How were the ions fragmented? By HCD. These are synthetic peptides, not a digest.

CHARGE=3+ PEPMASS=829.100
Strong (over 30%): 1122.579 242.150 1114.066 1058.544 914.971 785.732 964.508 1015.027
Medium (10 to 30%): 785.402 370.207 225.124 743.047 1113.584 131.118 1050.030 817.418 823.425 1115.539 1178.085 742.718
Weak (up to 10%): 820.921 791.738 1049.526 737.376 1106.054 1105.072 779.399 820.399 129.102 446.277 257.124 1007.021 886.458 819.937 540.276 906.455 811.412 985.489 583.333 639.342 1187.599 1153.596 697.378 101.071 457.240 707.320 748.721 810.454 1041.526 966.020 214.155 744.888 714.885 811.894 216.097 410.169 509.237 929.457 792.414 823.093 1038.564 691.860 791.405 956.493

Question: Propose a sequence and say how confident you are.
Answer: {"IQQSTVGNTGAFKDEVLNHWLK": "99%"}

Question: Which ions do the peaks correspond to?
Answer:
ion	m/z
y20++	1122.579
b2	242.150
y20-NH3++	1114.066
y19++	1058.544
y16++	914.971
y17++	964.508
y18++	1015.027
b3	370.207
b2-NH3	225.124
y19-NH3++	1050.030
parent-NH3+++	823.425
y21-NH3++	1178.085
y14-NH3++	820.921
y21+++ M+1	791.738
y19-H2O++	1049.526
y1-H2O	129.102
y3	446.277
internal QQ	257.124
y15++	886.458
b5-H2O	540.276
y16-NH3++	906.455
y4	583.333
b6-H2O	639.342
y9	1153.596
y5	697.378
imm Q	101.071
b4	457.240
y20+++	748.721
y6	810.454
a2	214.155
y11++	714.885
internal QS	216.097
b9	929.457
parent-H2O+++	823.093
y8	1038.564
y21+++	791.405